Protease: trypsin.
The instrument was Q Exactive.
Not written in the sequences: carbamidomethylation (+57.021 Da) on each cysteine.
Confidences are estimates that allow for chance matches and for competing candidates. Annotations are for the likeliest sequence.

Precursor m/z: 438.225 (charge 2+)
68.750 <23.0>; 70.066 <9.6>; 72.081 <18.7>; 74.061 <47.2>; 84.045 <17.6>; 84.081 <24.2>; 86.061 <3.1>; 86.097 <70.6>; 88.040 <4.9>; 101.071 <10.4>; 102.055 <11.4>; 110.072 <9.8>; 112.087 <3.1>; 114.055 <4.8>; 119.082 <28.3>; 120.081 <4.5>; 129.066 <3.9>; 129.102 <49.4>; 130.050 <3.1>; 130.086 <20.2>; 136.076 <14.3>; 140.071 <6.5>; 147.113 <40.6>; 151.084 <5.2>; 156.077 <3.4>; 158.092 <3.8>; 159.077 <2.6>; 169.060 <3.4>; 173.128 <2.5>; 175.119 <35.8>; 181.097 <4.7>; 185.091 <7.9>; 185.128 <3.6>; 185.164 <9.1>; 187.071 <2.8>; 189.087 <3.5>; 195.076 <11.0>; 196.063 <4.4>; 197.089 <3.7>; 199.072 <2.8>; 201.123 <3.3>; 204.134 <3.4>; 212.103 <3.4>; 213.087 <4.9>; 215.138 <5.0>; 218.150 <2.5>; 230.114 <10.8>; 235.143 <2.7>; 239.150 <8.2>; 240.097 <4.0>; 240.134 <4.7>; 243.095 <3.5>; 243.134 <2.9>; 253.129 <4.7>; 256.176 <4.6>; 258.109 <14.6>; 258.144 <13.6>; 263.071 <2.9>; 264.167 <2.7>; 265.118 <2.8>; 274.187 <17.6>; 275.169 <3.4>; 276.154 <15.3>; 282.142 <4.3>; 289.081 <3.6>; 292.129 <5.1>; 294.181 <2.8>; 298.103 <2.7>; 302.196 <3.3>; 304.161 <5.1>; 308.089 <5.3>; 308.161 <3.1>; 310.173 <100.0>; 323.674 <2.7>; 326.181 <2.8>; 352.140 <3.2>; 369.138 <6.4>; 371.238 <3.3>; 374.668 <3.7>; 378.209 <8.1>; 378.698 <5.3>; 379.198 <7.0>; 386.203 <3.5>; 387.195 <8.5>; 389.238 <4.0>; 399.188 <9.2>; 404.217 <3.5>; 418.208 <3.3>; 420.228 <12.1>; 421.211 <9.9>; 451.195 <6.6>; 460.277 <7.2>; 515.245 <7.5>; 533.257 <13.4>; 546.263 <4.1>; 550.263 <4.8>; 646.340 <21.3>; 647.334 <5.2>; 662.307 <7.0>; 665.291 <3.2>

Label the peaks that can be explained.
[(147.113, "y1"), (276.154, "y2"), (389.238, "y3"), (460.277, "y4"), (646.340, "y6"), (323.674, "y6^2+"), (230.114, "b2"), (129.102, "y1-H2O"), (130.086, "y1-NH3"), (258.144, "y2-H2O"), (378.698, "y7-H2O^2+"), (212.103, "b2-H2O"), (213.087, "b2-NH3"), (74.061, "a1"), (240.097, "internal GEA-H2O"), (258.109, "internal GEA"), (84.045, "E-H2O immonium"), (84.081, "K-NH3 immonium"), (86.097, "L/I immonium"), (101.071, "Q immonium"), (102.055, "E immonium")]

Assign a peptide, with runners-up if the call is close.
TQGEALEK - fairly high

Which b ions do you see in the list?
b2.

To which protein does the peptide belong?
Malate dehydrogenase (mdh1aa, A0A8M1P861), residues 111 to 118.

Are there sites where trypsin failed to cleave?
It has none.

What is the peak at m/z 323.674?
The peak at m/z 323.674 is the ion y6^2+, which here means the last 6 residues (GEALEK), charge 2+.